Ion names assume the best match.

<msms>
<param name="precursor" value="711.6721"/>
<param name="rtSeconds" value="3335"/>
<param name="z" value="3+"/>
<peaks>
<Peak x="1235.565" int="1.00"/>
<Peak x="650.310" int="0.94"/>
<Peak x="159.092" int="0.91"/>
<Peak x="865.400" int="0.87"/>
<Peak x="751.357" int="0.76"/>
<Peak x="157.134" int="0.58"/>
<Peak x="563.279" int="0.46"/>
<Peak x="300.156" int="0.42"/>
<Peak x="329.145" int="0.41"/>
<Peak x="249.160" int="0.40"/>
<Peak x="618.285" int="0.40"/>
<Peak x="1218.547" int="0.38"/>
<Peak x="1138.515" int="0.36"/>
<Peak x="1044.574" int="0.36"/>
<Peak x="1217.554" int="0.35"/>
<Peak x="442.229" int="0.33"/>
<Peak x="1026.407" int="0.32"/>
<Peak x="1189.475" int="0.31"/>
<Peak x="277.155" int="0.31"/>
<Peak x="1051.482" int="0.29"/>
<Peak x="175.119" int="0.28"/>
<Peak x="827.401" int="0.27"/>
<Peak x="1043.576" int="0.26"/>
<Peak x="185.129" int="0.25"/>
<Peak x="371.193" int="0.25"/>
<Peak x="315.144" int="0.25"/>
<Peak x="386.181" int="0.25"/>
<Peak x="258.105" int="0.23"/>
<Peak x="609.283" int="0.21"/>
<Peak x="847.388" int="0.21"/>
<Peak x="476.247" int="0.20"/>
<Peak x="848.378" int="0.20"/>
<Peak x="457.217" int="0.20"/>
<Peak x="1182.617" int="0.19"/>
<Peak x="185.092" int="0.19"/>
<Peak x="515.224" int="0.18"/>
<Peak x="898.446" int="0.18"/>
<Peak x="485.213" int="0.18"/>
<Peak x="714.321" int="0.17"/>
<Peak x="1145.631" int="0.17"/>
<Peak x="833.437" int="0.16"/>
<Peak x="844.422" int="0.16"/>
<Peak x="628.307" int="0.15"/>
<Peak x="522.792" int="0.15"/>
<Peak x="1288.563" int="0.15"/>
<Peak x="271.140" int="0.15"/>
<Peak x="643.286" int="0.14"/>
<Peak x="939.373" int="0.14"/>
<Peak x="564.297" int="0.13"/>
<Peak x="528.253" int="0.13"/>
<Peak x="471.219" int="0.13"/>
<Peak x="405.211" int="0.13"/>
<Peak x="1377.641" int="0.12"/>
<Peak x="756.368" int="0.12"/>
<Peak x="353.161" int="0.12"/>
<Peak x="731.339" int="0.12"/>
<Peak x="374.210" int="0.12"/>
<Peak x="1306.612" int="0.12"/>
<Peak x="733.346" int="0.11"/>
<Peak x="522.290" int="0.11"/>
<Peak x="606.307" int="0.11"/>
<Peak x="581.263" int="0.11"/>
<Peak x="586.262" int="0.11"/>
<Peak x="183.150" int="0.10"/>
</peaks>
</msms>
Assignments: y11 (1235.565), y6 (650.310), W immonium (159.092), y8 (865.400), y7 (751.357), a2 (157.134), y5 (563.279), b3 (300.156), y11++ (618.285), y11-NH3 (1218.547), y10 (1138.515), y11-H2O (1217.554), b5 (442.229), y9 (1051.482), y1 (175.119), b8 (827.401), b2 (185.129), b4 (371.193), WQ internal (315.144), AWQ internal (386.181), y11-H2O++ (609.283), y8-H2O (847.388), y4 (476.247), y8-NH3 (848.378), AAWQ internal (457.217), PS internal (185.092), b9 (898.446), PSWN internal (485.213), b6 (628.307), QAA internal (271.140), y3 (405.211), y13 (1377.641), b7 (756.368), y12 (1306.612), y7-H2O (733.346), PSWNT internal (586.262)
Peptide: AIDAAWQAAPSWNTSSATER - firm
Modifications: none
Formula: C92H137N27O32
Theoretical neutral mass: 2131.9923 Da
Error: +1.0 ppm
Bonds covered: 17 of 19
Measured neutral mass: 2131.994 Da

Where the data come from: Organism: Maribacter sp. MAR_2009_72. The sample: strain: MAR_2009_72 (DSM 29384); material: cells; medium: HaHa_100V with 0.3 g/L casamino acids; treatment: galactose; dose: 2 g/L; time: harvest at OD600 0.25. The protease used was trypsin. MS2 spectra: HCD, acquired on Q Exactive HF.